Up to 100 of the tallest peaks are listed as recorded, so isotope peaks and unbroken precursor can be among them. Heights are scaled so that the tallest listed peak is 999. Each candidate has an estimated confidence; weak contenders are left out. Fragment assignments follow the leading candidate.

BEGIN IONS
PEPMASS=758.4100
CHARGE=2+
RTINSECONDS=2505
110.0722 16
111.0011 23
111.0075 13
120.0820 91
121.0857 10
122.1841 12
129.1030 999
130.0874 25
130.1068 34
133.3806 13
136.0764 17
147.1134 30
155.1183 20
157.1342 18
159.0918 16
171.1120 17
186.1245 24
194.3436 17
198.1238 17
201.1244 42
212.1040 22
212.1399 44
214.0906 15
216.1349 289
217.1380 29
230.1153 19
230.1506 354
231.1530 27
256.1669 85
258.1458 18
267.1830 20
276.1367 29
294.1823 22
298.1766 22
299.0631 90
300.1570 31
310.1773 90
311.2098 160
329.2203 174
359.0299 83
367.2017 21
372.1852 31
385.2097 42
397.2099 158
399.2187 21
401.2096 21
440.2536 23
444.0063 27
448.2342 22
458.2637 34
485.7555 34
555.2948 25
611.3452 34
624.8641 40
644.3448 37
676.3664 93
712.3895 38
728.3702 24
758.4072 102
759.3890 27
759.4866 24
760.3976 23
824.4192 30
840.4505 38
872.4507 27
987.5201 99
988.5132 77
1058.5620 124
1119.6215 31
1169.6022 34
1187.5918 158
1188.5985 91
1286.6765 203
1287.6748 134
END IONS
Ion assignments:
mz,ion
310.1773,y2 +KY
397.2099,y3 +S
611.3452,y5 +TI
712.3895,y6 +T
840.4505,y7 +Q
987.5201,y8 +F
1058.5620,y9 +A
1187.5918,y10 +E
1286.6765,y11 +V
230.1506,b2 +TK
329.2203,b3 +V
458.2637,b4 +E
676.3664,b6 +AF
1119.6215,b10
485.7555,y8-NH3²⁺
1169.6022,y10-H2O
212.1399,b2-H2O
311.2098,b3-H2O
440.2536,b4-H2O
758.4072,p²⁺
198.1238,int(SK-H2O)
201.1244,int(IS)
212.1040,int(QT-H2O)
216.1349,int(SK)
230.1153,int(QT)
276.1367,int(FQ)
300.1570,int(VEA)
120.0820,F immonium
136.0764,Y immonium
121.0857,F immonium+i
217.1380,int(SK)+i
231.1530,b2+i
1188.5985,y10+i
1287.6748,y11+i
Likeliest peptide: TKVEAFQTTISKY
ID confidence: 99%
Modifications: none
Chemical formula: C69H110N16O22
Calculated mass: 1514.7981 Da
Mass error: +4.9 ppm
Bonds covered: 9 of 12

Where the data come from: Derived from Homo sapiens. Fragmentation used: HCD.